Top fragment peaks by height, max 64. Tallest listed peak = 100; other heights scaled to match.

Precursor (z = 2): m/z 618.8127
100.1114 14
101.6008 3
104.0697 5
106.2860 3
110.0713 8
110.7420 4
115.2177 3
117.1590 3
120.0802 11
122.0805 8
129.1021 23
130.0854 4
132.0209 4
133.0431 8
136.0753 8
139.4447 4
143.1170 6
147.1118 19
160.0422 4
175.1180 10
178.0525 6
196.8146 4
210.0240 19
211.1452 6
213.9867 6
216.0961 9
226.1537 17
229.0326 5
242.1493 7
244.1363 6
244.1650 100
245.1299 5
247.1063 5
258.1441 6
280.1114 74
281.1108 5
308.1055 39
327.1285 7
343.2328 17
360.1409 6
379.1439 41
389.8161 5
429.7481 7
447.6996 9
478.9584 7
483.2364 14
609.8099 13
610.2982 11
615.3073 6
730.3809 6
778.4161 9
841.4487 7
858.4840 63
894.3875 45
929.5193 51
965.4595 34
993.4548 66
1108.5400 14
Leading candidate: C(+57.02)FAPFRDVPK [98%]
Bonds covered: 5 of 9; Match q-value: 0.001; Protein: FMR1 neighbor protein (FMR1NB, Q8N0W7); Protein positions: 173-182; Organism: Homo sapiens; Neutral mass: 1235.611 Da
Annotated peaks: imm. F (120.0802) | y1-H2O (129.1021) | y1-NH3 (130.0854) | a1 (133.0431) | y1 (147.1118) | y2-H2O (226.1537) | y2 (244.1650) | internal PF (245.1299) | a2 (280.1114) | b2 (308.1055) | y3 (343.2328) | b3 (379.1439) | y7 2+ (429.7481) | b7 2+ (447.6996) | p-H2O 2+ (609.8099) | p-NH3 2+ (610.2982) | y7-NH3 (841.4487) | y7 (858.4840) | b7 (894.3875) | y8 (929.5193) | a8 (965.4595) | b8 (993.4548)

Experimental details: Source species: Homo sapiens. For digestion, trypsin was used. Note that the instrument was Orbitrap Fusion Lumos.